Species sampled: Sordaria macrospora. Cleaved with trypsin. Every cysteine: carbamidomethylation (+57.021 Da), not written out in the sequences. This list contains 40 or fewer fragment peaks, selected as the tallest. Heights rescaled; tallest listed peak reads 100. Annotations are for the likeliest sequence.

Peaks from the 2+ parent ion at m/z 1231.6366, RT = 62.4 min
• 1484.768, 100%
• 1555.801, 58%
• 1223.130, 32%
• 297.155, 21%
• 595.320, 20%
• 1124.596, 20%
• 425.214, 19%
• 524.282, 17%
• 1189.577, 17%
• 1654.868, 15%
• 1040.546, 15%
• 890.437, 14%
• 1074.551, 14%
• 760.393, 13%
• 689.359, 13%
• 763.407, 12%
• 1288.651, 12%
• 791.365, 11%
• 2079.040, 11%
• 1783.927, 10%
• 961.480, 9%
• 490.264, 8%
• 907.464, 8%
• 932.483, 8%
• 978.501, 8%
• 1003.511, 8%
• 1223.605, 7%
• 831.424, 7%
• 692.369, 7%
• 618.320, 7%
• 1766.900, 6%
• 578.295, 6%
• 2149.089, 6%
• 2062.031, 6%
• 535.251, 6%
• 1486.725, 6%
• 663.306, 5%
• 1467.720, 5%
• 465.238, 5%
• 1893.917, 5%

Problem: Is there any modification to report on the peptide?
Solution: None to report.

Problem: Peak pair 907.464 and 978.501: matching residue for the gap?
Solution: Gap 71.037: alanine (A), residue mass 71.037.

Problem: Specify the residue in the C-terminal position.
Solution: K = lysine.

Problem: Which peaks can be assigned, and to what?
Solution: 297.155 (int. PAQ) | 425.214 (int. PAQQ) | 490.264 (y5) | 524.282 (int. PAQQV) | 535.251 (b6-NH3) | 595.320 (int. PAQQVA) | 618.320 (y6) | 663.306 (b7-NH3) | 689.359 (y7) | 760.393 (y8) | 791.365 (b8-NH3) | 831.424 (y9) | 890.437 (b9-NH3) | 907.464 (b9) | 932.483 (y10) | 961.480 (b10-NH3) | 978.501 (b10) | 1003.511 (y11) | 1074.551 (y12) | 1189.577 (y13) | 1223.130 (p-NH3²⁺) | 1288.651 (y14) | 1467.720 (y16-NH3) | 1484.768 (y16) | 1555.801 (y17) | 1654.868 (y18) | 2062.031 (y22-NH3)

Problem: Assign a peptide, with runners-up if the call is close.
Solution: QSPAPAQQVAPVVDAATAAAQSANAK (secure)

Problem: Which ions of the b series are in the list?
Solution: b9 and b10.

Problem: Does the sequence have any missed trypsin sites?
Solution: Zero missed sites.

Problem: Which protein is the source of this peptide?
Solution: Eukaryotic translation initiation factor 2A (SMACR_06419, A0A8S8ZIL4), residues 598 to 623.

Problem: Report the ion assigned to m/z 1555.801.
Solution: The peak at m/z 1555.801 belongs to y17, i.e. the last 17 residues (APVVDAATAAAQSANAK), charge 1+.